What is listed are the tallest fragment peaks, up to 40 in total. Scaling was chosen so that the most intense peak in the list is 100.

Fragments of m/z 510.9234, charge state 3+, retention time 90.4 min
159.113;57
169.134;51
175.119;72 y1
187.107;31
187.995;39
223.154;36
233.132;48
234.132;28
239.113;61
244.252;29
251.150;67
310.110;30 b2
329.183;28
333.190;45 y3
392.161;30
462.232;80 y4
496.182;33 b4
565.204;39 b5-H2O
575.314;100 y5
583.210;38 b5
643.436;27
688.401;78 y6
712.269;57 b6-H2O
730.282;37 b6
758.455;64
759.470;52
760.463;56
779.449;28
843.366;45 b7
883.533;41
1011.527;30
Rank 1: [Carbamidomethyl]-DHGESFLLLETGR (prob. 70%); else DH[Carbamidomethyl]GESFLLLETGR (prob. 5%); else something else (prob. 25%)
These differ only in where the modification sits.

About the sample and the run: Organism(s): Cupriavidus metallidurans CH34. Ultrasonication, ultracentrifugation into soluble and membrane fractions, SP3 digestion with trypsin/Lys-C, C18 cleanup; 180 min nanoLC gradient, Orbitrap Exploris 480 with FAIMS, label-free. Protein digestion was performed with trypsin. Data were collected with HCD fragmentation on Orbitrap Exploris 480.